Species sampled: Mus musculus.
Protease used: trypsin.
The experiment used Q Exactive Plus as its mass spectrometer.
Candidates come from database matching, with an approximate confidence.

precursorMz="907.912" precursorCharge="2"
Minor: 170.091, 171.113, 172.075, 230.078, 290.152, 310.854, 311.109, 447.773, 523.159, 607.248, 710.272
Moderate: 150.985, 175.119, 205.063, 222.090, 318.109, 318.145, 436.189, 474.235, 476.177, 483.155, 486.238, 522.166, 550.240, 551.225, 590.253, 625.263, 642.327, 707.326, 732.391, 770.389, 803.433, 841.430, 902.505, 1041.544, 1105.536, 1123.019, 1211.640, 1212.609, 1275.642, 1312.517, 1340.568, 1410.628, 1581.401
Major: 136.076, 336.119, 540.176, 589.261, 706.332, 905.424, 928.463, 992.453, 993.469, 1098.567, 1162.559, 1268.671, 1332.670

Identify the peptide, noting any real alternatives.
DGYM(+15.99)GIGLSAQGVNM(+15.99)NR
Assignment confidence: 0.99

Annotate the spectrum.
175.119 y1 | 550.240 y4 | 706.332 y6 | 905.424 y8 | 992.453 y9 | 1105.536 y10 | 1162.559 y11 | 1275.642 y12 | 1332.670 y13 | 336.119 b3 | 483.155 b4 | 540.176 b5 | 710.272 b7 | 486.238 y4-CH4SO | 642.327 y6-CH4SO | 770.389 y7-CH4SO | 841.430 y8-CH4SO | 928.463 y9-CH4SO | 1041.544 y10-CH4SO | 1098.567 y11-CH4SO | 1211.640 y12-CH4SO | 1268.671 y13-CH4SO | 318.109 b3-H2O | 476.177 b5-CH4SO | 522.166 b5-H2O | 589.261 b6-CH4SO | 171.113 GI internal | 205.063 M(+15.99)G internal | 318.145 M(+15.99)GI internal | 136.076 Y immonium

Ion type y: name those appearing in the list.
y1, y4, y6, y8, y9, y10, y11, y12 and y13.

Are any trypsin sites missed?
None present.